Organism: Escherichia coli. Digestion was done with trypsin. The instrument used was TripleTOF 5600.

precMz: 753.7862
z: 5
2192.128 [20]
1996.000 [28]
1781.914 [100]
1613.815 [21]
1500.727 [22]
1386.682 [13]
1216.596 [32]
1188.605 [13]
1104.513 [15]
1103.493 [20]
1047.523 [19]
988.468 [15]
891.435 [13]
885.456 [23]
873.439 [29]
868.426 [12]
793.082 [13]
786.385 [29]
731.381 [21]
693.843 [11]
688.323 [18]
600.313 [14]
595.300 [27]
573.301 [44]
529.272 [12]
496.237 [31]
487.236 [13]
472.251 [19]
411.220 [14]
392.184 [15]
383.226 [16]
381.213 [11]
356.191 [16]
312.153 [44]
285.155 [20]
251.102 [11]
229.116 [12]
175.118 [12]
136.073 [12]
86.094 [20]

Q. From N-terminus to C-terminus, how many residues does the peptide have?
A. Residues: 36.

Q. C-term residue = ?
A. R, arginine.

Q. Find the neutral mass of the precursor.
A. In daltons, 3763.895, from (m/z − 1.00728) × 5.

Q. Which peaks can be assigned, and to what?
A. y1 +R = 175.12; y4 +PAE = 472.25; y5 +T = 573.30; y6 +D = 688.32; y8 +GK = 873.44; y9 +D = 988.47; y10 +D = 1103.49; y11 +L = 1216.60; y13 +GI = 1386.68; y13++ = 693.84; y14 +N = 1500.73; y15 +I = 1613.82; y17 +PA = 1781.91; y19 +DV = 1996.00; y21 +PV = 2192.13; y21+++ = 731.38; y23++ +PS = 1188.61; b3 +GVQ = 285.16; b4 +A = 356.19; b5 +M = 487.24; b6 +L = 600.31; b8 +DA = 786.39; b9 +V = 885.46; b9-NH3 = 868.43; internal LD = 229.12; internal PVD = 312.15; internal PSPV = 381.21; internal IDY = 392.18; internal PVDV = 411.22; internal PSPVD = 496.24; immonium L/I = 86.09; immonium Y = 136.07

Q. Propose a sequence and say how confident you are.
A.
1. GVQAMLDAVIDYLPSPVDVPAINGILDDGKDTPAER (prob. 99%)

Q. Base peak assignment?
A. For m/z 1781.914, the assignment is y17: the last 17 residues (PAINGILDDGKDTPAER), charge 1+.